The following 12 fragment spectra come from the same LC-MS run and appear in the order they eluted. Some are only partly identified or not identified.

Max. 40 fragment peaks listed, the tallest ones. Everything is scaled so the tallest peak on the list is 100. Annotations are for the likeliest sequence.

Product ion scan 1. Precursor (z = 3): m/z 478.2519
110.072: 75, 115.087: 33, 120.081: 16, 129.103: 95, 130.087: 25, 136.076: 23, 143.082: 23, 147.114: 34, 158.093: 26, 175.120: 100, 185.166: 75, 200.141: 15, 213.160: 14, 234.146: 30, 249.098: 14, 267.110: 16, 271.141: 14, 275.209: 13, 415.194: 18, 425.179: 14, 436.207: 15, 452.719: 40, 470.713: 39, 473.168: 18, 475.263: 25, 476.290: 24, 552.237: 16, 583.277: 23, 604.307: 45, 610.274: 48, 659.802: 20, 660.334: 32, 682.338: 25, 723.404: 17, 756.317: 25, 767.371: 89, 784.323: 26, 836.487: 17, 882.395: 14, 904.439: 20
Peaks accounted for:
- 110.072: immonium H
- 129.103: y1-H2O
- 130.087: y1-NH3
- 136.076: immonium Y
- 147.114: y1
- 275.209: y2
- 660.334: y12^2
- 723.404: y6
- 767.371: b8
- 836.487: y7
Proposed peptide: IGSDSHLGEVYKK
Confidence: 0.99
Next best: nothing close
Chemical formula: C63H101N17O21; Bonds covered: 6 of 12; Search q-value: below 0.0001

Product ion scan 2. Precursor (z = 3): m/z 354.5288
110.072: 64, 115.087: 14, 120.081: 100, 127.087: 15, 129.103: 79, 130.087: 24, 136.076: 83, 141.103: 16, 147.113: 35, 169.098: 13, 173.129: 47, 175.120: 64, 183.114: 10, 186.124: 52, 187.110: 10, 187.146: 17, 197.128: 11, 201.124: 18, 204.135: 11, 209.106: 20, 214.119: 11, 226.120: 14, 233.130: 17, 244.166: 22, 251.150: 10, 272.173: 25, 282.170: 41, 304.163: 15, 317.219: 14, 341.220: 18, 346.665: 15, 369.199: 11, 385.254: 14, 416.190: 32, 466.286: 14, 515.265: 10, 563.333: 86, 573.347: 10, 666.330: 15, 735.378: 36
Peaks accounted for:
- 136.076: immonium Y
- 175.120: y1
- 282.170: y4^2
- 563.333: y4
- 735.378: y6
Proposed peptide: INVGDPYKR
Confidence: 0.99
Next best: nothing close
Chemical formula: C47H76N14O14; Bonds covered: 3 of 8; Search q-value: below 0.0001

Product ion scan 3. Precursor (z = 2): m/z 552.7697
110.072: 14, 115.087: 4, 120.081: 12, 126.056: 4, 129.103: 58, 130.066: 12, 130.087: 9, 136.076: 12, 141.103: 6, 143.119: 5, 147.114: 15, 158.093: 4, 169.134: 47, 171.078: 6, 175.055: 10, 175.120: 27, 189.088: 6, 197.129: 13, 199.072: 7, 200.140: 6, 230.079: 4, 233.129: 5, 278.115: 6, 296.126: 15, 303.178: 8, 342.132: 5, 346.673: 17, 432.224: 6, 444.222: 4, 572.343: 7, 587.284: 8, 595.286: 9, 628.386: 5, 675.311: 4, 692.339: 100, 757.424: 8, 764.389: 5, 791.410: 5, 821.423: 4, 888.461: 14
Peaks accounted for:
- 136.076: immonium Y
- 158.093: y1-NH3
- 169.134: PV-CO internal
- 175.120: y1
- 189.088: a2
- 197.129: PV internal
- 199.072: b2-H2O
- 296.126: b3-H2O
- 303.178: y3
- 346.673: y6^2
- 432.224: y4
- 595.286: y5
- 675.311: y6-NH3
- 692.339: y6
- 791.410: y7
- 888.461: y8
Proposed peptide: ESPVPYEGAR
Confidence: 0.99
Next best: nothing close
Chemical formula: C48H73N13O17; Bonds covered: 7 of 9; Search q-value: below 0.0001

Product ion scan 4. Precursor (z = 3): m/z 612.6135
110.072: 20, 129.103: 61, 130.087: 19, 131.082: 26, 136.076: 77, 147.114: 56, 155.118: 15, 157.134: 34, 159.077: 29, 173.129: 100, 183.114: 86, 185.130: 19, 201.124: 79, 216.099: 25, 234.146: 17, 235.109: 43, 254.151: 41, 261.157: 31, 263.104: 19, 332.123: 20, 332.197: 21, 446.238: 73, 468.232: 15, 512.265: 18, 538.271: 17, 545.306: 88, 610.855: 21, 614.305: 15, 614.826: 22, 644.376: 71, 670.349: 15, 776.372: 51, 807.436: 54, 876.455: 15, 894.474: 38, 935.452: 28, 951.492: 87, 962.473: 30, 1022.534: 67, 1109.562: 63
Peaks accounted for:
- 110.072: immonium H
- 129.103: y1-H2O
- 130.087: y1-NH3
- 136.076: immonium Y
- 147.114: y1
- 538.271: b5
- 614.305: y5-H2O
Proposed peptide: HLDATYDSAETQEDIK
Confidence: 0.60
Next best: nothing close

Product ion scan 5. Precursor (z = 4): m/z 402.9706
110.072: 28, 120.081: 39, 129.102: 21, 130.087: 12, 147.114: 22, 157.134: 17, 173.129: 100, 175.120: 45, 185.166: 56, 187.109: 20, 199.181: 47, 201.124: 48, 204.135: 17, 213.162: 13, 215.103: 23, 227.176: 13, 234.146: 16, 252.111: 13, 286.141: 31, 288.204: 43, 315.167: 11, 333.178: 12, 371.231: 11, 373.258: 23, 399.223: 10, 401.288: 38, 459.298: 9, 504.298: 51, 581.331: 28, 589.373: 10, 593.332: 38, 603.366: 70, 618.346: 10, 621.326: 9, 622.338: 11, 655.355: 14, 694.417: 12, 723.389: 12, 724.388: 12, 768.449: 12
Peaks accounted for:
- 110.072: immonium H
- 129.102: y1-H2O
- 130.087: y1-NH3
- 147.114: y1
- 187.109: a2
- 215.103: b2
- 286.141: b3
- 371.231: a4
- 399.223: b4
- 655.355: y5
Proposed peptide: VDAIVEDVINEHKK
Confidence: 0.90
Next best: nothing close
Chemical formula: C70H117N19O24; Bonds covered: 5 of 13; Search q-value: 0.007

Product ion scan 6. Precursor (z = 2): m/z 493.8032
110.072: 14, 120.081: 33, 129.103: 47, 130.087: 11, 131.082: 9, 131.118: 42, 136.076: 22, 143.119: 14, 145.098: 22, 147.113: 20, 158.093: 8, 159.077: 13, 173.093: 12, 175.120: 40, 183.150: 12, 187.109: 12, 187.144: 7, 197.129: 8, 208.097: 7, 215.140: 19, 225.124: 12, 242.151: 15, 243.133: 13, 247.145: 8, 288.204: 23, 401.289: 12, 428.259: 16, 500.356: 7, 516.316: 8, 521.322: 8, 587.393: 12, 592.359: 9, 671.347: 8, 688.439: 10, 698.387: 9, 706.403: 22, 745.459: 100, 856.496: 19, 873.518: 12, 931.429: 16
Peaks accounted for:
- 131.082: GT-CO internal
- 158.093: y1-NH3
- 159.077: GT internal
- 175.120: y1
- 187.109: SV internal
- 225.124: b2-NH3
- 242.151: b2
- 288.204: y2
- 401.289: y3
- 428.259: y8-H2O^2
- 500.356: y4
- 587.393: y5
- 688.439: y6
- 745.459: y7
- 856.496: y8-NH3
- 873.518: y8
Proposed peptide: LQGTSVLLR
Confidence: 0.99
Next best: nothing close
Chemical formula: C43H79N13O13; Bonds covered: 8 of 8; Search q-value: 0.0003

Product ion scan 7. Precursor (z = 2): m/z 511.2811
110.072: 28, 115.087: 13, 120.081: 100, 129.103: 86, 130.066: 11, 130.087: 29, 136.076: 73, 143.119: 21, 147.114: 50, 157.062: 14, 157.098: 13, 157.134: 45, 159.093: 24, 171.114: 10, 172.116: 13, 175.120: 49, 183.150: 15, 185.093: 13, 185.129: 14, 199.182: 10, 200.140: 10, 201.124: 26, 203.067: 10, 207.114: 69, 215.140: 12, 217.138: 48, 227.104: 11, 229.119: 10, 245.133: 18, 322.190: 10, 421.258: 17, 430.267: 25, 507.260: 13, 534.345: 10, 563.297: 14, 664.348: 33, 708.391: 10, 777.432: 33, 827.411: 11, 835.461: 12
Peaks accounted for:
- 175.120: y1
- 217.138: a2
- 245.133: b2
- 563.297: y5
- 664.348: y6
- 777.432: y7
Proposed peptide: MLITTVGMR
Confidence: 0.99
Next best: nothing close
Chemical formula: C43H80N12O12S2; Bonds covered: 4 of 8; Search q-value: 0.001

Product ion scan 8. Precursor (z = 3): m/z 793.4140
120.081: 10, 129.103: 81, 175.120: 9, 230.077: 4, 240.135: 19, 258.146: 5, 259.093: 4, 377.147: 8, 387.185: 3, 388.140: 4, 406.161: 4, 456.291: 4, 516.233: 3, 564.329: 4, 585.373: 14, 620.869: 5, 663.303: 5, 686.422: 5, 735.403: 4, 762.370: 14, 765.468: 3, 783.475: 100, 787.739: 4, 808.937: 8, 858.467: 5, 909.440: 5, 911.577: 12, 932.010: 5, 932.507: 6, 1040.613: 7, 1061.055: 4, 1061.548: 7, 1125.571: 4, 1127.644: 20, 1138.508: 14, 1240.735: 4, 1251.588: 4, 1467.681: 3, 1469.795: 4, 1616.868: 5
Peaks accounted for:
- 120.081: immonium F
- 175.120: y1
- 230.077: ND internal
- 240.135: b2-H2O
- 258.146: b2
- 259.093: EE internal
- 377.147: FND internal
- 387.185: b3
- 406.161: EEF internal
- 456.291: y8^2
- 516.233: b4
- 564.329: y10^2
- 585.373: y5
- 620.869: y11^2
- 663.303: b5
- 686.422: y6
- 735.403: y13^2
- 762.370: b6
- 765.468: y7-H2O
- 783.475: y7
- 787.739: precursor-NH3^3
- 808.937: y14^2
- 858.467: y15^2
- 909.440: b7
- 911.577: y8
- 932.010: y16^2
- 932.507: y16^2 isotope
- 1040.613: y9
- 1061.055: y18^2
- 1061.548: y18^2 isotope
- 1125.571: y19^2
- 1127.644: y10
- 1138.508: b9
- 1240.735: y11
- 1251.588: b10
- 1467.681: b12
- 1469.795: y13
- 1616.868: y14
Proposed peptide: KEEEFVFNDISEKPTPSILR
Confidence: 0.99
Next best: nothing close
Chemical formula: C107H168N26O35; Bonds covered: 15 of 19; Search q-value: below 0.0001

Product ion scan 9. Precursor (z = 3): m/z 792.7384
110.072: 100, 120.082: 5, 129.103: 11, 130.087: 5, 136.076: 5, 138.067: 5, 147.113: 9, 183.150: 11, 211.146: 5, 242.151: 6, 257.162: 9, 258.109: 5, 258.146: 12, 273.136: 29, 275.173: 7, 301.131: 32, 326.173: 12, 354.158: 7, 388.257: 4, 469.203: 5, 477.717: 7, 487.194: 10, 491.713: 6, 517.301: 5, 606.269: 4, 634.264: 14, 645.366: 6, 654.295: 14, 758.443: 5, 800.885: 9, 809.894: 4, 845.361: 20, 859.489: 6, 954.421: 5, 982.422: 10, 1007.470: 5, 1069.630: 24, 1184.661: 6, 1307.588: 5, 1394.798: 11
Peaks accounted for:
- 110.072: immonium H
- 120.082: immonium F
- 129.103: y1-H2O
- 130.087: y1-NH3
- 136.076: immonium Y
- 147.113: y1
- 183.150: PL-CO internal
- 211.146: PL internal
- 242.151: IQ internal
- 257.162: y2-H2O
- 258.109: QE internal
- 258.146: y2-NH3
- 273.136: a2
- 275.173: y2
- 301.131: b2
- 326.173: PLD internal
- 354.158: b3-H2O
- 388.257: y3
- 487.194: b4
- 491.713: b8^2
- 517.301: y4
- 606.269: a5
- 634.264: b5
- 645.366: y5
- 654.295: b11^2
- 758.443: y6
- 800.885: b14-H2O^2
- 809.894: b14^2
- 845.361: b7
- 859.489: y7
- 954.421: a8
- 982.422: b8
- 1069.630: y9
- 1184.661: y10
- 1307.588: b11
- 1394.798: y12
Proposed peptide: HYADFPNHPLDPLTIQEIQK
Confidence: 0.99
Next best: nothing close
Chemical formula: C109H162N28O32; Bonds covered: 14 of 19; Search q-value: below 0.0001

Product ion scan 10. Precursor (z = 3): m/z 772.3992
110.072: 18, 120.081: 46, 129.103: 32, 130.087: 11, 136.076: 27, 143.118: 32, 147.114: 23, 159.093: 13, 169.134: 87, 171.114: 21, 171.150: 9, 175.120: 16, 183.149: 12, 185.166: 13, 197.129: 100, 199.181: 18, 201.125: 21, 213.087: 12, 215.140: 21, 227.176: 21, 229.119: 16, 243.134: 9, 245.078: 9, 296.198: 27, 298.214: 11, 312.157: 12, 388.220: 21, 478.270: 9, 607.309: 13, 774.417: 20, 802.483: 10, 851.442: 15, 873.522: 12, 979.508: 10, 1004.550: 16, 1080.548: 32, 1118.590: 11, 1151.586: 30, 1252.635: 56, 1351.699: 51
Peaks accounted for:
- 129.103: y1-H2O
- 130.087: y1-NH3
- 143.118: a2
- 147.114: y1
- 171.114: b2
- 1004.550: y9
Proposed peptide: GLIDEQGIEDLQMAALDKVEK
Confidence: 0.60
Next best: nothing close

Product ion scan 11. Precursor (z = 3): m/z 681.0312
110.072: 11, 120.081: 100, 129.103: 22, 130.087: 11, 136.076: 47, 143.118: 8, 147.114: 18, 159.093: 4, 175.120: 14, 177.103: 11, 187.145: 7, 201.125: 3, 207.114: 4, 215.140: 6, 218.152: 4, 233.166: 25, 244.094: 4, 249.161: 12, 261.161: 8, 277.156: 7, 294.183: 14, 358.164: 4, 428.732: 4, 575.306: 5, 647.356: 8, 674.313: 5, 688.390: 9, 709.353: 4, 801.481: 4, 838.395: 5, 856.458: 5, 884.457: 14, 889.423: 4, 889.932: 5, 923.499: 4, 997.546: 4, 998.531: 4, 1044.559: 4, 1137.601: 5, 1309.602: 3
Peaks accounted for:
- 129.103: y1-H2O
- 130.087: y1-NH3
- 147.114: y1
- 201.125: y2-NH3
- 218.152: y2
- 575.306: y5
- 674.313: b6
- 688.390: y6
- 801.481: y7
- 856.458: a8
- 884.457: b8
- 997.546: b9
- 1044.559: y9
Proposed peptide: SSIDRDPLLNELLDEIAK
Confidence: 0.90
Next best: nothing close
Chemical formula: C88H149N23O32; Bonds covered: 8 of 17; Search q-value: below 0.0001

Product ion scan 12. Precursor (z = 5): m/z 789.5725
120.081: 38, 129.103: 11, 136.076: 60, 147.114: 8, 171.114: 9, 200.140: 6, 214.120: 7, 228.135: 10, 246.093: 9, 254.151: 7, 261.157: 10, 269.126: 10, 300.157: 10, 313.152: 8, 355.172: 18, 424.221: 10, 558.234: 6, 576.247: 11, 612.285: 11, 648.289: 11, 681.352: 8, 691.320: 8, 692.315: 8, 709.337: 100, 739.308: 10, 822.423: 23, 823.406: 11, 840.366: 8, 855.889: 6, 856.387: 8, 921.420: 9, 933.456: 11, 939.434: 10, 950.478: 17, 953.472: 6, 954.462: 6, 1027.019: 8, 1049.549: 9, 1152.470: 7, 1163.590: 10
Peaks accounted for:
- 129.103: y1-H2O
- 136.076: immonium Y
- 147.114: y1
- 200.140: NI-CO internal
- 214.120: VN internal
- 228.135: NI internal
- 246.093: b3
- 261.157: y2
- 300.157: IAD internal
- 313.152: NPT internal
- 355.172: y6^2
- 424.221: y3
- 558.234: b6-H2O
- 576.247: b6
- 612.285: y5
- 681.352: y12^2
- 692.315: y6-NH3
- 709.337: y6
- 739.308: b7
- 822.423: y7
- 840.366: b8
- 921.420: b9-H2O
- 933.456: y8-NH3
- 939.434: b9
- 950.478: y8
- 1049.549: y9
- 1163.590: y10
Proposed peptide: MGGTTQYTVNNQMVNATLMNIADNPTNVQLPGMYNK
Confidence: 0.90
Next best: nothing close
Chemical formula: C166H267N47O56S4; Bonds covered: 15 of 35; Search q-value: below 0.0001

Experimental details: The digesting enzyme was trypsin. Peptides were fragmented with HCD.